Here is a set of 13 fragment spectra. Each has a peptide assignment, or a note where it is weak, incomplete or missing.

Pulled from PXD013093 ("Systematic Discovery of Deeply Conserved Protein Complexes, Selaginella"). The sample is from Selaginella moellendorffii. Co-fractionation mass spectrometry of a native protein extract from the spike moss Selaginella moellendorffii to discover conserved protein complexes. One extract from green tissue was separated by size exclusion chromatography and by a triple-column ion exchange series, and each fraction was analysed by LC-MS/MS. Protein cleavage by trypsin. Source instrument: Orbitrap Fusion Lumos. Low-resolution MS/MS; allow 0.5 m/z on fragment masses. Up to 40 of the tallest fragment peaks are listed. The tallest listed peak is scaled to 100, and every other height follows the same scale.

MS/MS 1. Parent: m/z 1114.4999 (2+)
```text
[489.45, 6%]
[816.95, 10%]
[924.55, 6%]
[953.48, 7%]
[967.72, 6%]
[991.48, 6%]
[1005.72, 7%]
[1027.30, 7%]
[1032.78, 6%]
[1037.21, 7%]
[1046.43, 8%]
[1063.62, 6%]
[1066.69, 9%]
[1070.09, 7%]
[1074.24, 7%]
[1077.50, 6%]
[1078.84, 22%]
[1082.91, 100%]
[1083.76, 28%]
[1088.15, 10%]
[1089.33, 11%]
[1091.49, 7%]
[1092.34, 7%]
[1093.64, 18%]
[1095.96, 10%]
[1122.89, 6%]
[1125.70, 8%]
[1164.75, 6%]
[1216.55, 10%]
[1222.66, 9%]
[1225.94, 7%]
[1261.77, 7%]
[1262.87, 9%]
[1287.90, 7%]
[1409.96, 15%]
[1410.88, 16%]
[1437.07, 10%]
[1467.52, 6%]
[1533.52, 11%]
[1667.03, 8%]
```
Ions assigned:
y5	489.45
y9	967.72
y10	1082.91
y13	1409.96
y15	1667.03
y18²⁺	1005.72
b11	1261.77
y10 isotope	1083.76
y13 isotope	1410.88
ID: AM(+15.99)EVDEKPTEDYSDIGGLDK - 90%

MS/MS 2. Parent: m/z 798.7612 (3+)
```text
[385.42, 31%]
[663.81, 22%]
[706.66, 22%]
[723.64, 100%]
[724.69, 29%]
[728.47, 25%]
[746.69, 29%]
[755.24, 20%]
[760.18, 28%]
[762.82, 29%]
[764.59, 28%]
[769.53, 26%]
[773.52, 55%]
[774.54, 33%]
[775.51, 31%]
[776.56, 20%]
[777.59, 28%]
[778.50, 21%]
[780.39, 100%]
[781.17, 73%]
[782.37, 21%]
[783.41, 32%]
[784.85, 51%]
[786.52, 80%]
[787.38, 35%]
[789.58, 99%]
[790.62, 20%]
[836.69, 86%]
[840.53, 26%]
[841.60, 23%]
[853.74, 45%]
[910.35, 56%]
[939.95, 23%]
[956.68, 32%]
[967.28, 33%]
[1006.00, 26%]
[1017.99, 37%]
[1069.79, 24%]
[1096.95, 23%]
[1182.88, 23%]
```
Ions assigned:
y3	385.42
y6	723.64
y7	836.69
y11²⁺	663.81
y13²⁺	769.53
b9	956.68
b10	1069.79
b11	1182.88
b18²⁺	1006.00
y6-NH3	706.66
b8-NH3	840.53
y6 isotope	724.69
ID: ETTPQNSVVIIDM(+15.99)NLPLQPLR - 90%

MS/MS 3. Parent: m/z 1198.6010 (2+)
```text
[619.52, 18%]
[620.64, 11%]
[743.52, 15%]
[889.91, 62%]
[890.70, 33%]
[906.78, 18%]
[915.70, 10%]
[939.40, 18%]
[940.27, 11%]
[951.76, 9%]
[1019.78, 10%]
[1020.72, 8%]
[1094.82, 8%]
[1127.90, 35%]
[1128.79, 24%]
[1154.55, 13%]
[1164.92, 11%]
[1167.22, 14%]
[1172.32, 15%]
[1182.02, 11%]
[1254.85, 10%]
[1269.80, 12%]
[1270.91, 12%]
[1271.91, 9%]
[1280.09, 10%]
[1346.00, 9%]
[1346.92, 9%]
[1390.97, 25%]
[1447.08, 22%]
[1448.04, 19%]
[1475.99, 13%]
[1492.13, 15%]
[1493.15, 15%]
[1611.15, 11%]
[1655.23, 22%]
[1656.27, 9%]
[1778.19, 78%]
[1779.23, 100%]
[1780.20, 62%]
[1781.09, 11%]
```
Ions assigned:
y8	915.70
y10	1127.90
y12	1346.00
y13	1447.08
y16	1778.19
y16²⁺	889.91
y17²⁺	939.40
b5	619.52
b11	1269.80
y10 isotope	1128.79
y12 isotope	1346.92
y13 isotope	1448.04
y16 isotope	1779.23
ID: YGWIVPAYTM(+15.99)APDAQDVTLLR - 90%

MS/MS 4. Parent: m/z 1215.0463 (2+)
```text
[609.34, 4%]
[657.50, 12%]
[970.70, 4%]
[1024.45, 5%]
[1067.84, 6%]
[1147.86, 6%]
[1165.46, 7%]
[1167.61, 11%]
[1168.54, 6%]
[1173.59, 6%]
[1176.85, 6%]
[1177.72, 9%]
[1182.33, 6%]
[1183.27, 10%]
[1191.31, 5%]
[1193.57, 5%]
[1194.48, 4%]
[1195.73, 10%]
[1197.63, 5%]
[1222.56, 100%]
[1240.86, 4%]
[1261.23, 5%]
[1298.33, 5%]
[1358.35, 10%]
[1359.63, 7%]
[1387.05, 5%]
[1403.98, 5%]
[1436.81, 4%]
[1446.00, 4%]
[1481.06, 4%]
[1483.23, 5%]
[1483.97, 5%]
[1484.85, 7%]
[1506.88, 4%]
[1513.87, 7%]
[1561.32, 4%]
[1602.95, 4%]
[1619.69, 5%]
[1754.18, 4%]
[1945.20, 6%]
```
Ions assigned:
b8-H2O	609.34
ID: EAAAAAAAAESEGDGGTAQEGVDRPQ - 60%

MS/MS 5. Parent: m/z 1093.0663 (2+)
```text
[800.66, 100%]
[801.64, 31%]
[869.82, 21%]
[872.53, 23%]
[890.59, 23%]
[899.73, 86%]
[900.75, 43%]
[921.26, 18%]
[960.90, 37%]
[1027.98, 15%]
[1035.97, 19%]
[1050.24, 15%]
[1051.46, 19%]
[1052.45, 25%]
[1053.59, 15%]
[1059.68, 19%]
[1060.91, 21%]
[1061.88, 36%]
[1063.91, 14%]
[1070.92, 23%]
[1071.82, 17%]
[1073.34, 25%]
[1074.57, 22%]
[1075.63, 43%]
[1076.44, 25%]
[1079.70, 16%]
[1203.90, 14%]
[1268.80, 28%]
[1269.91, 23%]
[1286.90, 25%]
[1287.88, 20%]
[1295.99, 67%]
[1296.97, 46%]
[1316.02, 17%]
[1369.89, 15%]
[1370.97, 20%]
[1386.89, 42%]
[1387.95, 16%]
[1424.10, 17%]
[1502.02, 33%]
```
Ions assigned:
y9	899.73
y13	1295.99
y15	1424.10
b9	890.59
b13	1286.90
b9-H2O	872.53
b13-H2O	1268.80
y9 isotope	900.75
b13-H2O isotope	1269.91
b13 isotope	1287.88
y13 isotope	1296.97
ID: GM(+15.99)EVIDTGAPLSVPVGEATLGR - 60%

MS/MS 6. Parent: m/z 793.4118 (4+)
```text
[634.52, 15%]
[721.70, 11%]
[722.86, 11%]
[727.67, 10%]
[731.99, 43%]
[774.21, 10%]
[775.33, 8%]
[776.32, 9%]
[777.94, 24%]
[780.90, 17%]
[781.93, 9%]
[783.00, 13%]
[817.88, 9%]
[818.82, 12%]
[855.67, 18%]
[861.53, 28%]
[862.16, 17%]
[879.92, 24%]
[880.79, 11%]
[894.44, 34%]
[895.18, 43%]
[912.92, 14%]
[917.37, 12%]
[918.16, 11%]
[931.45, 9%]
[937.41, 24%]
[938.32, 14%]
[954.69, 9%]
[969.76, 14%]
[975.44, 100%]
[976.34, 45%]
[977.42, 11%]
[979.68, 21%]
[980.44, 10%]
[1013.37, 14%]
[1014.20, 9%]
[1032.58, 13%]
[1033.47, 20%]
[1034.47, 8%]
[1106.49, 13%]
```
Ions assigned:
y5	634.52
y23³⁺	894.44
ID: TFNQVEIKPEM(+15.99)IGHYLGEFSISYKPVK - 85%

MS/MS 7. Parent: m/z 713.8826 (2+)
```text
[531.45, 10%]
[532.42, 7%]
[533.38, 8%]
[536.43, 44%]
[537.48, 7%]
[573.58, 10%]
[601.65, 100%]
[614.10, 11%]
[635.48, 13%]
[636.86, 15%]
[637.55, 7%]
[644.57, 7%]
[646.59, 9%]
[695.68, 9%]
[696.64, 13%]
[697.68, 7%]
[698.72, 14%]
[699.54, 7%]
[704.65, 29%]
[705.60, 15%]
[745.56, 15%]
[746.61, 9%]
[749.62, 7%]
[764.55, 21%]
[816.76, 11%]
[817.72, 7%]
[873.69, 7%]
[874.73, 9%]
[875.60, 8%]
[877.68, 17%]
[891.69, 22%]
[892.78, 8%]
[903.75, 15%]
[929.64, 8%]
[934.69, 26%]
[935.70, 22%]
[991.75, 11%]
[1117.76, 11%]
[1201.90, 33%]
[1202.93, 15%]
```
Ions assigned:
y4	536.43
y5	635.48
y6	764.55
y7	877.68
y8	991.75
y10	1201.90
y10²⁺	601.65
b9	891.69
b11	1117.76
b6-NH3	533.38
b7-NH3	646.59
b9-H2O	873.69
y4 isotope	537.48
b9 isotope	892.78
y10 isotope	1202.93
ID: GPAPLNLEVPEYK - 99%

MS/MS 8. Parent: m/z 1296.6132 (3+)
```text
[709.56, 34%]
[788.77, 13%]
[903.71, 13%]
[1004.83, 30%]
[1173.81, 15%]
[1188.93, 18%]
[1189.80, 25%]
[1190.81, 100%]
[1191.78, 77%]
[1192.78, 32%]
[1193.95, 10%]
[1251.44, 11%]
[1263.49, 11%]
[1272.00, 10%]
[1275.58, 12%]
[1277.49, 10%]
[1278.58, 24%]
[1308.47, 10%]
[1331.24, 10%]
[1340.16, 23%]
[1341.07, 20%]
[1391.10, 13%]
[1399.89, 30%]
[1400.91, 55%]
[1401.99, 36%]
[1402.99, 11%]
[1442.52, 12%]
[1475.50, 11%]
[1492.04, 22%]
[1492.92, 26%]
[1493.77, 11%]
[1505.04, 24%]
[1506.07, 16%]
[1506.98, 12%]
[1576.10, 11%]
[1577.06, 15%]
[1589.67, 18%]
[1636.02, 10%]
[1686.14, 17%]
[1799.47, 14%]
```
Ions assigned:
y7	788.77
y8	903.71
y9	1004.83
y10	1190.81
y12	1391.10
y13	1492.04
y31²⁺	1589.67
b33²⁺	1636.02
y10-NH3	1173.81
y11-H2O	1272.00
ID: MTPQPGVPAEEAGAAVAAESSTGTWTTVWTDGLTNLDR - 90%

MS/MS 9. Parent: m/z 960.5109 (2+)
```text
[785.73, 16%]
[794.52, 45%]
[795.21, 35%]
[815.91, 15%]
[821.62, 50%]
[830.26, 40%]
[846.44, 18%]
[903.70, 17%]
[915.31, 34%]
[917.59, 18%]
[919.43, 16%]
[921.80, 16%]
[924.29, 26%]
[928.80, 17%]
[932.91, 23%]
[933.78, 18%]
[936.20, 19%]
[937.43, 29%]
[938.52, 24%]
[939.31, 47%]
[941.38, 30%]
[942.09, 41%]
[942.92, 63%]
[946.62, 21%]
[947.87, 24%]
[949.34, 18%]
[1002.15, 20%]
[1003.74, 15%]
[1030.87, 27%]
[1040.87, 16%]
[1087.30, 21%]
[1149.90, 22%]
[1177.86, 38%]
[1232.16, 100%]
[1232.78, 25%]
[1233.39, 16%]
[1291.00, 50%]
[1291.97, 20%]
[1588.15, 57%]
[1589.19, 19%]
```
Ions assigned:
y9	917.59
y10	1030.87
y11	1177.86
y12	1291.00
y15	1588.15
y15²⁺	794.52
y16²⁺	830.26
y17²⁺	903.70
b9	1003.74
y8-NH3 or y15-H2O²⁺	785.73
y12 isotope	1291.97
y15 isotope	1589.19
ID: NFAPSIIFIDEIDAIGGK - 90%

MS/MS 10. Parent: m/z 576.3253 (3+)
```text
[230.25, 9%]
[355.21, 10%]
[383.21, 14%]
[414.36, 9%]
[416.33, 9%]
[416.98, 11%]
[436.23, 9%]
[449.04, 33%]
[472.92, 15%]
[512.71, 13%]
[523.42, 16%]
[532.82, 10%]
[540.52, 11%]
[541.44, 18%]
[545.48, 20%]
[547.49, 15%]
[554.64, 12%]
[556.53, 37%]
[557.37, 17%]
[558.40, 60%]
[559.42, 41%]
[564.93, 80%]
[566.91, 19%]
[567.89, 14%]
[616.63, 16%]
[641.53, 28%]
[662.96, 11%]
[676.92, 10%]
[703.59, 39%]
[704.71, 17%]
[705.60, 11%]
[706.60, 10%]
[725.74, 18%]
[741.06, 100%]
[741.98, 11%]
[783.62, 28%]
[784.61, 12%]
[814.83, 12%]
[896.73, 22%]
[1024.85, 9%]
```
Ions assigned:
y5	545.48
y6	616.63
y7	703.59
y8²⁺	416.33
y9²⁺	472.92
b8	783.62
b9	896.73
b9²⁺	449.04
b10	1024.85
b11²⁺	556.53
b13²⁺	641.53
b14²⁺	676.92
b11-H2O²⁺	547.49
b15-H2O²⁺	725.74
y7 isotope	704.71
b8 isotope	784.61
ID: LPSDVVTAIQSAVADLK - 90%

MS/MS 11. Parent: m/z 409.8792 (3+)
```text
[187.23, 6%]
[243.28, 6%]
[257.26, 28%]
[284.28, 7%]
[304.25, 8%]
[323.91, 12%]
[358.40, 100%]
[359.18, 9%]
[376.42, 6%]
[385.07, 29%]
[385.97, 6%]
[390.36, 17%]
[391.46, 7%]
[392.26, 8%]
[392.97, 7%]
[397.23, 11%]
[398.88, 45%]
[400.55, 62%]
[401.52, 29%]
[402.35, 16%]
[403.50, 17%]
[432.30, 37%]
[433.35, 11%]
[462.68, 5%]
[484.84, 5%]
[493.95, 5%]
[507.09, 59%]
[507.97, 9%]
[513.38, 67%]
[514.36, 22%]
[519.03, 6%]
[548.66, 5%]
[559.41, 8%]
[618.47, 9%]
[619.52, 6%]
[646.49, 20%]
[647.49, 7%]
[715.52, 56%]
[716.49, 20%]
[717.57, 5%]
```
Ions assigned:
y2	304.25
y3	432.30
y4	618.47
y5	715.52
y5²⁺	358.40
b4	513.38
b4²⁺	257.26
b6²⁺	398.88
y3 isotope	433.35
b4 isotope	514.36
y5 isotope	716.49
ID: RDIQPWQER - 85%

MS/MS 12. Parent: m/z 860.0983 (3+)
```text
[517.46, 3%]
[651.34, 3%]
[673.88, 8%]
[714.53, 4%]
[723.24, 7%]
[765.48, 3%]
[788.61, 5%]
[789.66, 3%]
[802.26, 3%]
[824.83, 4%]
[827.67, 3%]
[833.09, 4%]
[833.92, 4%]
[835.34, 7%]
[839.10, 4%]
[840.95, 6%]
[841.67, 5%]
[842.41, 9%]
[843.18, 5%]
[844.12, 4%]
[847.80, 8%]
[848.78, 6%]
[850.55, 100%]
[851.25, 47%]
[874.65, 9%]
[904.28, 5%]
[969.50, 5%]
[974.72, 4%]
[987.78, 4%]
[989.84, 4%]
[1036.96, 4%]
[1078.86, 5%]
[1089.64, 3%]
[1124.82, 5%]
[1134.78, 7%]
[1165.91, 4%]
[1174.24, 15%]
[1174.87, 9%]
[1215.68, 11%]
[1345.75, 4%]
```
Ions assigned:
y5	517.46
y8	874.65
y9	987.78
y10	1134.78
b6	651.34
b7	765.48
b13	1345.75
b14²⁺	723.24
b21²⁺	1124.82
b22²⁺	1174.24
y11-H2O	1215.68
ID: SLYSEANQNAPAVVFIDELDAVGR - 90%

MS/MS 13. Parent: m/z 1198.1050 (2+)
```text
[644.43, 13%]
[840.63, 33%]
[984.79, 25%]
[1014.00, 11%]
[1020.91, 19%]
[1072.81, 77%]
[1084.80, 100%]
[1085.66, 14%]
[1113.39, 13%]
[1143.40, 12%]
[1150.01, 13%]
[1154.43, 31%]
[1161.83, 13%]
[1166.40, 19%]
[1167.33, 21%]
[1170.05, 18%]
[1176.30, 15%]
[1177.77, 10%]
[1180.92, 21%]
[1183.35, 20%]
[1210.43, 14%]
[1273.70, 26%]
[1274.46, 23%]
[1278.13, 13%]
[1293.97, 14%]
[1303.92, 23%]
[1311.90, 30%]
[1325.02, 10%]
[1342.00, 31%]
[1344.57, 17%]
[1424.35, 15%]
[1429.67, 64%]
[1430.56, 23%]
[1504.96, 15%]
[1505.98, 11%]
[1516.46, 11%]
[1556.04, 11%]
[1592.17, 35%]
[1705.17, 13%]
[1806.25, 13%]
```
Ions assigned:
y5	644.43
y7	840.63
y9	1084.80
y11	1342.00
y12	1504.96
y13	1592.17
y14	1705.17
y15	1806.25
y19²⁺	1113.39
b12	1311.90
b14	1556.04
b12-H2O	1293.97
y9 isotope	1085.66
y12 isotope	1505.98
ID: VAAQGYTLSYQEPM(+15.99)PVEQLVR - 99%